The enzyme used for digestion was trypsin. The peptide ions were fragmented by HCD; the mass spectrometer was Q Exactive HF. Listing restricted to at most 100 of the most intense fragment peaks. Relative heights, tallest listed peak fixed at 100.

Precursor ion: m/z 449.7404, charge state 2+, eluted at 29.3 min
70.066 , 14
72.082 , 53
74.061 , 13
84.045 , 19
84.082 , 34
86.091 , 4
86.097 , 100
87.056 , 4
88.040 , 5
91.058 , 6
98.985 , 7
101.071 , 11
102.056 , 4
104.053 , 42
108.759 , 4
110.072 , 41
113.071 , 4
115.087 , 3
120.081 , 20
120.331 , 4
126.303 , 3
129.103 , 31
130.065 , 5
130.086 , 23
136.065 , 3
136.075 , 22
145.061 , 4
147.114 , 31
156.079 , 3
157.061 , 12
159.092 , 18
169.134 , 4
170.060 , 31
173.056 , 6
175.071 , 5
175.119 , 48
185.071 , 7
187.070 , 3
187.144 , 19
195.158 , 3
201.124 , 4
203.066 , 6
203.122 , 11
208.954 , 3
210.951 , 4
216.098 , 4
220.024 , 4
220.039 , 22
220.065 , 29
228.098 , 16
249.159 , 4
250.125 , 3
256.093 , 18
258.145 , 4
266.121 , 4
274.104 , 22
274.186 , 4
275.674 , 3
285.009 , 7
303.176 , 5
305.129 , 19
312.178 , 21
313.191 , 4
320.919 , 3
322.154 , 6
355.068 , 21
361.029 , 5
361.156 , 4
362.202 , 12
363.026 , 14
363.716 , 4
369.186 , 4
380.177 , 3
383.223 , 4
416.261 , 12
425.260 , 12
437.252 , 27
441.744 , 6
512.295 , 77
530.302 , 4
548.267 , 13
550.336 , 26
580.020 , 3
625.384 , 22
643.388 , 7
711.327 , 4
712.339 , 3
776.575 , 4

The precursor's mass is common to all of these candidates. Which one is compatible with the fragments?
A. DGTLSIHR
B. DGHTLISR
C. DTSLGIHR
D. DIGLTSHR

Option A, DGTLSIHR. b and y ions matched in the spectrum: 9 for A, 3 for B, 3 for C and 2 for D.

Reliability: 99%
Labelled peaks: 175.119 = y1, 312.178 = y2, 425.260 = y3, 512.295 = y4, 625.384 = y5, 313.191 = y5(2+), 363.716 = y6(2+), 173.056 = b2, 274.104 = b3, 383.223 = y7-18(2+), 256.093 = b3-18, 88.040 = a1, 145.061 = a2, 74.061 = immonium T, 86.097 = immonium L/I, 110.072 = immonium H